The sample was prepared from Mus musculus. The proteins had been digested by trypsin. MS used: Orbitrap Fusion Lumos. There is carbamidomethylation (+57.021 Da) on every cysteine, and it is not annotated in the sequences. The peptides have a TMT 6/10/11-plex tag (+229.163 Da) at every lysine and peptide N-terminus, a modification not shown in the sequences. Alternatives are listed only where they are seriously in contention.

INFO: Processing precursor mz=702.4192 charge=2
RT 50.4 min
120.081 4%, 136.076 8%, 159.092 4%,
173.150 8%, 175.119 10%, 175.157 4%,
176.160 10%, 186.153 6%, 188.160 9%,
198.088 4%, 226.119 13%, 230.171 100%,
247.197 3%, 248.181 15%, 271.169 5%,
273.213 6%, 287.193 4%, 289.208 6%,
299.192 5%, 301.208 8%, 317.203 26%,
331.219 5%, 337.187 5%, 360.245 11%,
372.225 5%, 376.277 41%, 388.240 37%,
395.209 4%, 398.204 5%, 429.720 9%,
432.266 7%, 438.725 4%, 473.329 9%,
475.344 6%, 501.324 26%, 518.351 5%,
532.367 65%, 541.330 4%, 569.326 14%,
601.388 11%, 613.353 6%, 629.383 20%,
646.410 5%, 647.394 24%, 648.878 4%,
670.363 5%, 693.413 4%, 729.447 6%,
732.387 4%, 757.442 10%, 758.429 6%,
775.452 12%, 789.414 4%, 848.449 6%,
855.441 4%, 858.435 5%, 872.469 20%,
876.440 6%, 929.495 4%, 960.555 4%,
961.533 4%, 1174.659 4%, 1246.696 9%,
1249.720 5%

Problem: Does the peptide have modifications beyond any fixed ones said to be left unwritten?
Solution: No modification to report.

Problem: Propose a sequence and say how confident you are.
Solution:
1. SALQQDGVK 99%

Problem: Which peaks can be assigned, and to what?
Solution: cleaved tag 230.171; a1 289.208; b1 317.203; a2 360.245; y1 376.277; b2 388.240; a3 473.329; y2 475.344; b3 501.324; y3 532.367; a4 601.388; b4 629.383; y4 647.394; precursor-H2O++ 693.413; a5 729.447; b5 757.442; y5-NH3 758.429; y5 775.452; b6-NH3 855.441; b6 872.469; b7 929.495

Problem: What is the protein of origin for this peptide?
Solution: Rho-related GTP-binding protein RhoG (Rhog, P84096), residues 158 to 166.

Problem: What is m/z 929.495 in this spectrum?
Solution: Peak m/z 929.495 -> b7: the first 7 residues (SALQQDG), charge 1+.

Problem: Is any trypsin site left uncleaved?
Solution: No site was missed.

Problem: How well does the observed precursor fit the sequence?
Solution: Calculated m/z 702.4166 implies an error of +3.8 ppm.